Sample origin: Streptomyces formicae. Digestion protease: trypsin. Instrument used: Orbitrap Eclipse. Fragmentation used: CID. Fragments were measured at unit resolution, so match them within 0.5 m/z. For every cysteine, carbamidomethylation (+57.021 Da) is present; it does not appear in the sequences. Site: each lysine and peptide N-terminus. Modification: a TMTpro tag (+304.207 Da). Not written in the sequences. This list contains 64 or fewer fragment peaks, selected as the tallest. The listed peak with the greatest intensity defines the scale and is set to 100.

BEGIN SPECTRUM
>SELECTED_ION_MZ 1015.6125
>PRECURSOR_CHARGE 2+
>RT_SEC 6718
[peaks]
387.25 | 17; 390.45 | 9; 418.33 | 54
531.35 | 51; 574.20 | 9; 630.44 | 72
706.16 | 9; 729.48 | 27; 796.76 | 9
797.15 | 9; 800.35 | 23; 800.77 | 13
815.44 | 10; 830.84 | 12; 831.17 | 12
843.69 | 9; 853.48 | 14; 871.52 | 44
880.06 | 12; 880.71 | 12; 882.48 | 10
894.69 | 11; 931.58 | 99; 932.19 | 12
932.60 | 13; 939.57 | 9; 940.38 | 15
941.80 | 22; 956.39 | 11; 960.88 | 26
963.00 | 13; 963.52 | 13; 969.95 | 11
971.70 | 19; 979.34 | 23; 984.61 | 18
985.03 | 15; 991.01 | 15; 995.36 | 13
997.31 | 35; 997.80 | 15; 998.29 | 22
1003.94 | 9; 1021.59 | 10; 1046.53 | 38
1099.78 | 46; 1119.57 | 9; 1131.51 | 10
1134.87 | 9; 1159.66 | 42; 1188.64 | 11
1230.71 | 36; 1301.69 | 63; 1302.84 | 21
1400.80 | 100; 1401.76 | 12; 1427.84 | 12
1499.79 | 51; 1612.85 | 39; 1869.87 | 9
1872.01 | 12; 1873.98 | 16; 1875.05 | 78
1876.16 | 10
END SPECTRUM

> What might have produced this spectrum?
LLVVAAIDGSALTDVLR 0.99

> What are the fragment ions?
[(387.25, "y_3+"), (418.33, "b_1+"), (531.35, "b_2+"), (630.44, "b_3+"), (729.48, "b_4+"), (853.48, "b_6-H2O+"), (871.52, "b_6+"), (931.58, "y_9+"), (984.61, "b_7+"), (1046.53, "y_10+"), (1099.78, "b_8+"), (1159.66, "y_11+"), (1230.71, "y_12+"), (1301.69, "y_13+"), (1302.84, "y_13+ iso1"), (1400.80, "y_14+"), (1401.76, "y_14+ iso1"), (1427.84, "b_12+"), (1499.79, "y_15+"), (1612.85, "y_16+")]